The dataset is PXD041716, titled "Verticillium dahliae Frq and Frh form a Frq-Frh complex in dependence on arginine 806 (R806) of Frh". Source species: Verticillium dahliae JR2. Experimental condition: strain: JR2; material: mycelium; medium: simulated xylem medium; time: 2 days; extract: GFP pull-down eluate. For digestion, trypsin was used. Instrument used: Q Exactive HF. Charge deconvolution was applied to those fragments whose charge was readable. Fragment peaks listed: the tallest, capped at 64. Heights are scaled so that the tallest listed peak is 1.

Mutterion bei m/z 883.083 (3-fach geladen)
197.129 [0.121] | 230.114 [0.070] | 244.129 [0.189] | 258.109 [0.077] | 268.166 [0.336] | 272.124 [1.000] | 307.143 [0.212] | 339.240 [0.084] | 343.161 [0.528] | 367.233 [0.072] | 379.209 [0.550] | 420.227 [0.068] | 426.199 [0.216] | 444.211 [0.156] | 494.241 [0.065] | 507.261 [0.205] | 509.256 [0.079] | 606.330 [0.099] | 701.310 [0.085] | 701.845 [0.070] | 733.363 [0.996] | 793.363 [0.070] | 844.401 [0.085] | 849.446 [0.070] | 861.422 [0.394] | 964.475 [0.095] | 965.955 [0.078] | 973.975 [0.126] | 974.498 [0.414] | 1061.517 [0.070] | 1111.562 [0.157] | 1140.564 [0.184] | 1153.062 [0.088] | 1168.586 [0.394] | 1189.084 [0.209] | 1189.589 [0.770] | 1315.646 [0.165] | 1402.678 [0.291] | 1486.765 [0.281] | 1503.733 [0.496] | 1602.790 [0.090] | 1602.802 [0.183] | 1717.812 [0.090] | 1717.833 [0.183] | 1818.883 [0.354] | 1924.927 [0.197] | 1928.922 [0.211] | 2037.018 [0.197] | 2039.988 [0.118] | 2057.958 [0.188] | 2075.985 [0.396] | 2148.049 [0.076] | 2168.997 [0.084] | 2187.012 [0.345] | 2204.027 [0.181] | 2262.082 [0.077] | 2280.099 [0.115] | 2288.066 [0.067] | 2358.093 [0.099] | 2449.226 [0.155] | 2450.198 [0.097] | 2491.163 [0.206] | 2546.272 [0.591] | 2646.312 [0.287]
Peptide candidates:
  [Carbamidomethyl]-VDATQEQTDVTSFGHLQPAADGFR: 80%
  VD[Carbamidomethyl]ATQEQTDVTSFGHLQPAADGFR: 5%
Precursor neutral mass: 2646.227 Da
Matched peaks for the leading candidate: y3+ (379.209) | y4+ (494.241) | y7+ (733.363) | y8+ (861.422) | y9+ (974.498) | y10+ (1111.562) | y11+ (1168.586) | y12+ (1315.646) | y13+ (1402.678) | y13++ (701.845) | y14+ (1503.733) | y15+ (1602.802) | y16+ (1717.833) | y17+ (1818.883) | y18++ (973.975) | y19+ (2075.985) | y20+ (2204.027) | y21++ (1153.062) | y23+ (2491.163) | b2+ (272.124) | b3+ (343.161) | b4+ (444.211) | b6+ (701.310) | y8-NH3+ (844.401) | y18-H2O+ (1928.922) | y19-H2O+ (2057.958) | y20-NH3+ (2187.012) | y21-NH3+ (2288.066) | y22-H2O+ (2358.093) | b4-H2O+ (426.199) | a2+ (244.129) | internal-TQ (230.114) | internal-QE (258.109)